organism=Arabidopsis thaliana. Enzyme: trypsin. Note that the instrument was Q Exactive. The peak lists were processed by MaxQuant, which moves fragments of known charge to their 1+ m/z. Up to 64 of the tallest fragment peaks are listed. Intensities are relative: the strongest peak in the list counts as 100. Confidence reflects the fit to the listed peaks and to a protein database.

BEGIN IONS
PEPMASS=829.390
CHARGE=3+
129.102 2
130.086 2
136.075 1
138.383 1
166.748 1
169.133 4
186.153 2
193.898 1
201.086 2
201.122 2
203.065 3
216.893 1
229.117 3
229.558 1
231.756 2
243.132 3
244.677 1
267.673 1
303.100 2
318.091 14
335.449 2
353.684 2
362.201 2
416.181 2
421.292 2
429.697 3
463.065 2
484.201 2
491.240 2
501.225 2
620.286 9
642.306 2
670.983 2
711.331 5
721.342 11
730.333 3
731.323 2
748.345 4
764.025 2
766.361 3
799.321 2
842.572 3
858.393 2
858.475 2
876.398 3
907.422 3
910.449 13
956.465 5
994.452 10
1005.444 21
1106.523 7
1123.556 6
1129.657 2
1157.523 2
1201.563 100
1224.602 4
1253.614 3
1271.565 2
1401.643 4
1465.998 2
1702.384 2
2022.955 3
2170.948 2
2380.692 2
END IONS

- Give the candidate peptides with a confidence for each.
  SDDLAGGLNIEAEPVEQQEENTK (0.99)

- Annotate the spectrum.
  129.10 (y1-H2O); 130.09 (y1-NH3); 201.09 (EA internal); 201.12 (DL-CO internal); 203.07 (b2); 229.12 (DL internal); 243.13 (IE internal); 318.09 (b3); 362.20 (y3); 429.70 (y7-H2O^2); 484.20 (b5-H2O); 491.24 (y4); 620.29 (y5); 711.33 (b8-H2O); 730.33 (y6-H2O); 731.32 (y6-NH3); 748.35 (y6); 858.39 (y7-H2O); 876.40 (y7); 956.47 (b10); 1005.44 (y8); 1201.56 (y10); 1401.64 (y12)

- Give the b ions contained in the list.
  b2, b3 and b10.

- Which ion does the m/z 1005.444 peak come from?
  m/z 1005.444, ion y8, the last 8 residues (EQQEENTK), charge 1+.

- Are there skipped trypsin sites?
  The peptide contains none.